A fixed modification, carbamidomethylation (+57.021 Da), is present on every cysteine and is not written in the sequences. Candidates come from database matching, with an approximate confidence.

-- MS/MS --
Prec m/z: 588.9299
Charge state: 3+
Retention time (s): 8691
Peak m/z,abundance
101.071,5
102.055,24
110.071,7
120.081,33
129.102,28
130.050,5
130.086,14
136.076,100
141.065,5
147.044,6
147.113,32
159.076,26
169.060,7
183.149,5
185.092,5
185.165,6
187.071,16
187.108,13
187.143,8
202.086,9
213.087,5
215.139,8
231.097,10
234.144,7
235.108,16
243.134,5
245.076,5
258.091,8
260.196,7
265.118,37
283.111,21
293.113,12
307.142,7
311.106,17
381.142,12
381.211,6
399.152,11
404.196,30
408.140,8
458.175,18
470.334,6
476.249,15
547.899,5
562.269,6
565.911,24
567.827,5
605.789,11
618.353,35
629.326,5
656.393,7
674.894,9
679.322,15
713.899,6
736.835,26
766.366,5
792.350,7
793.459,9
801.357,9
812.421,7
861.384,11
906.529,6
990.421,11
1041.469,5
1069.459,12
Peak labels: 147.113 y1 +K | 307.142 y2 +C | 404.196 y3 +P | 476.249 y7 2+ | 562.269 y9 2+ +GD | 605.789 y10 2+ +S | 679.322 y11 2+ +F | 736.835 y12 2+ +D | 801.357 y13 2+ +E | 293.113 b2 +YE | 408.140 b3 +D | 129.102 y1-H2O | 130.086 y1-NH3 | 792.350 y13-H2O 2+ | 265.118 a2 | 235.108 internal FS | 245.076 internal ED | 258.091 internal PC | 102.055 imm E | 120.081 imm F | 136.076 imm Y
Peptide candidates:
* YEDFSGDFRMLPCK: 0.99
Mods: only the fixed ones
Mass error: +1.8 ppm
Explained intensity: 52%
Protein: Dedicator of cytokinesis protein 11 (DOCK11, Q5JSL3)
Measured neutral mass: 1763.768 Da

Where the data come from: Sample organism: Homo sapiens. Sample details: material: colorectal tissue, microdissected cells (FFPE); clinical group: cancer. The proteins had been digested by trypsin. Peptides were fragmented with HCD.